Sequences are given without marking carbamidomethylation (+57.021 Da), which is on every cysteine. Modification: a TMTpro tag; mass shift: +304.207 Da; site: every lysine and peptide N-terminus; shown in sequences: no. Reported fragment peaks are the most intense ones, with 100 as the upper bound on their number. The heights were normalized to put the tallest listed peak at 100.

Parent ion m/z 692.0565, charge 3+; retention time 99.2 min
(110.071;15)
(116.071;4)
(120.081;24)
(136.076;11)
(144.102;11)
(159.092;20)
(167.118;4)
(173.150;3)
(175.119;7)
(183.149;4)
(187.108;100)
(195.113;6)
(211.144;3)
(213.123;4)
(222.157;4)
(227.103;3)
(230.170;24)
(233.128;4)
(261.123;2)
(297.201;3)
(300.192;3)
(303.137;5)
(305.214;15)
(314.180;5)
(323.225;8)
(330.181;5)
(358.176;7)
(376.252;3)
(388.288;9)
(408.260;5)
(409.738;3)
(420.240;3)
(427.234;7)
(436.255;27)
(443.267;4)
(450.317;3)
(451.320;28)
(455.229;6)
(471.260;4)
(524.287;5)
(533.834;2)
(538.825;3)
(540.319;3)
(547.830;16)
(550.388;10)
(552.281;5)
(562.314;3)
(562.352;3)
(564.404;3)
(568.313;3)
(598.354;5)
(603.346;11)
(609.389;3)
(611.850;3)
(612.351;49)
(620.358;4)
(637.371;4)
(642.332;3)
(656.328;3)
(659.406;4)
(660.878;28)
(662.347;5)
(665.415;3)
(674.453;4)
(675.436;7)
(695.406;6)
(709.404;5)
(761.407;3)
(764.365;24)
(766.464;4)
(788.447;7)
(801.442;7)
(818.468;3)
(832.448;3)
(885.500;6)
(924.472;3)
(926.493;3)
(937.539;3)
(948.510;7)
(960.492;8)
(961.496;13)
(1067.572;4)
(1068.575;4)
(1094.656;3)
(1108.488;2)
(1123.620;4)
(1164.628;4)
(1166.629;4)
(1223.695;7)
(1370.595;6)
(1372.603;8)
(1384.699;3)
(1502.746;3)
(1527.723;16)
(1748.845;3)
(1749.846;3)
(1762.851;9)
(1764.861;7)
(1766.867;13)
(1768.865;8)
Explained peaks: 187.108 (y2), 612.351 (b5++), 660.878 (b6++), 436.255 (b1), 547.830 (b4++), 305.214 (tag ion), 136.076 (imm. Y), 603.346 (b5-H2O++), 1223.695 (b5), 358.176 (int. PPY), 788.447 (int. PEKE), 455.229 (int. PPPY), 885.500 (int. PEKEP), 709.404 (b7++), 552.281 (int. PPPPY), 662.347 (b3), 408.260 (a1), 659.406 (int. PEK), 471.260 (int. PPYL), 538.825 (b4-H2O++), 300.192 (y3), 568.313 (int. PPPYL), 1094.656 (b4)
Sequences that fit:
* MPEKEPPPPYLPA	confident
Theoretical neutral mass: 2073.1466 Da; Precursor mass error: +0.5 ppm; Explained intensity: 41%; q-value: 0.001; Taxon: Homo sapiens; Order not shown by the fragments: P2-E3, P8-Y10, P12-A13
Another precursor seems to contribute: DRLEFWCTDVK, 3+, precursor 693.04. Ions: 451.320 (y1), 550.388 (y2), 665.415 (y3), 766.464 (y4), 818.468 (b4), 926.493 (y5), 1527.723 (b9)

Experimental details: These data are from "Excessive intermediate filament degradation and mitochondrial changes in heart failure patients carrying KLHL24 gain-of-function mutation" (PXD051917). The analysed material came from Homo sapiens. Proteins were digested with trypsin. Instrument = Orbitrap Exploris 480; fragmentation = HCD.